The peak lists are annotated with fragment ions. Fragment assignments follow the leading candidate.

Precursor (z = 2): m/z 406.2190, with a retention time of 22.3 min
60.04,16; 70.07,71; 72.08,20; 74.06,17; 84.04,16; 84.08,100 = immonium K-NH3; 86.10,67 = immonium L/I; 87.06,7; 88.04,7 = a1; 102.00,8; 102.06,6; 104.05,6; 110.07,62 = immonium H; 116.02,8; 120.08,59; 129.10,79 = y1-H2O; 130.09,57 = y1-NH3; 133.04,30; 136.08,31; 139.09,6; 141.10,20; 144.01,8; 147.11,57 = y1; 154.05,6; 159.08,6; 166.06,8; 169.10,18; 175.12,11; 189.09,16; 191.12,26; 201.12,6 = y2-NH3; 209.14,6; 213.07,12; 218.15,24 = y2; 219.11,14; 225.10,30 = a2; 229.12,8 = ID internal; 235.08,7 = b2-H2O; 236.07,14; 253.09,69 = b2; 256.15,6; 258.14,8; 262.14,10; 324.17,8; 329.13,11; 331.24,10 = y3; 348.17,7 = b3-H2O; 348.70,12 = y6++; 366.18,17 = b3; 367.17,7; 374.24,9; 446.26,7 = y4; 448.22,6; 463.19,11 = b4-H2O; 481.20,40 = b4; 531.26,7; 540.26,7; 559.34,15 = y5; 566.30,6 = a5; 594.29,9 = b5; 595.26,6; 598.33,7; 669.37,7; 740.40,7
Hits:
1) DHIDIAK (99%)
Error: -0.1 ppm | Matched intensity: 55% | Bond coverage: 6 of 6 | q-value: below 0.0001 | Source protein: NCKAP1 (MEDL_45277, A0A8S3TV25) | Residues: 471-477 | Protein's organism: Mytilus edulis | Residues whose order the peaks leave open: none

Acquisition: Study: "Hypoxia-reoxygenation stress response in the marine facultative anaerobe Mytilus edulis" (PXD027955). Species of origin: Mytilus edulis. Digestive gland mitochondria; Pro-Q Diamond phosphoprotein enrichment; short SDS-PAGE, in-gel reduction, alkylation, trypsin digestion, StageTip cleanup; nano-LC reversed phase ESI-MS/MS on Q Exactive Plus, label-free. Experimental condition: material: digestive gland mitochondria; extract: phosphoprotein enrichment; treatment: normoxic control. The protease here was trypsin.